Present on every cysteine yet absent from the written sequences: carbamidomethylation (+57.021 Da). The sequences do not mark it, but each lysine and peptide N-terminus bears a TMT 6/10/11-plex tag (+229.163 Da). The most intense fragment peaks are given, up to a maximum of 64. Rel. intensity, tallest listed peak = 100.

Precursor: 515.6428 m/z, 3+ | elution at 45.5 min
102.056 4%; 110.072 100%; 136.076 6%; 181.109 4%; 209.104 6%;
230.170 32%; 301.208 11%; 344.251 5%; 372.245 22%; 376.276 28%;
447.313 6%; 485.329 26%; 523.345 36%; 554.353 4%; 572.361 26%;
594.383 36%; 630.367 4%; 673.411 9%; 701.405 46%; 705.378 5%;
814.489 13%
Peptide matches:
  AALSELHAFK: 0.99
Molecular formula: C66[13C]8H119N15[15N]2O18 | Intensity explained: 95% | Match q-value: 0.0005 | Measured neutral mass: 1543.907 Da
Interpreted peaks:
- immonium E, 102.06
- immonium H, 110.07
- int. HA-28, 181.11
- int. HA, 209.10
- cleaved tag, 230.17
- b1, 301.21
- a2, 344.25
- b2, 372.25
- y1, 376.28
- b3, 485.33
- y2, 523.35
- b4-18, 554.35
- b4, 572.36
- y3, 594.38
- a5, 673.41
- b5, 701.41
- b6, 814.49

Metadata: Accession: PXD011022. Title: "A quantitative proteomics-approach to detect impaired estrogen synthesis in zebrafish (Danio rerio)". The biological material was derived from Danio rerio. Sample conditions: material: testis; time: 21 days exposure. Digestion enzyme: trypsin. The instrument was Q Exactive.